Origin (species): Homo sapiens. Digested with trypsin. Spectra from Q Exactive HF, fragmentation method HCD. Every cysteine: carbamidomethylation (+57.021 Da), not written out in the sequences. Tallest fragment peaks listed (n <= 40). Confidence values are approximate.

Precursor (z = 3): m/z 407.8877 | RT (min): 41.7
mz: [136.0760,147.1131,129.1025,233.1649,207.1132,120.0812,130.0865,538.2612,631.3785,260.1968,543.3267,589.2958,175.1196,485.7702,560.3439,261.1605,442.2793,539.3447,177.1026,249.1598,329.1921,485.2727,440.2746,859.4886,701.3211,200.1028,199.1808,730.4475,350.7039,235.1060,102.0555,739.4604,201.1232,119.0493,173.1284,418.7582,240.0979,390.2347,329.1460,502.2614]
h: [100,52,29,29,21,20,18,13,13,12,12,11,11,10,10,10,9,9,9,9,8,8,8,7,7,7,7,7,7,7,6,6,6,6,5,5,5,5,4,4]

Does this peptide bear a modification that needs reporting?
None to report.

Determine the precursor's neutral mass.
1220.641 Da [(m/z − 1.00728) × 3].

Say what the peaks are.
147.1131 -> y1, 390.2347 -> y3, 560.3439 -> y5, 631.3785 -> y6, 730.4475 -> y7, 859.4886 -> y8, 235.1060 -> b2, 129.1025 -> y1-18, 130.0865 -> y1-17, 485.2727 -> y9-18^2, 485.7702 -> y9-17^2, 701.3211 -> b7-18, 207.1132 -> a2, 200.1028 -> int AQ, 329.1460 -> int AQE, 102.0555 -> immonium E, 136.0760 -> immonium Y

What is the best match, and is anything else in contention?
YAQEVAGLKDK, high, 99%

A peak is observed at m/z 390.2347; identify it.
The ion at m/z 390.2347 is y3, corresponding to the last 3 residues (KDK), charge 1+.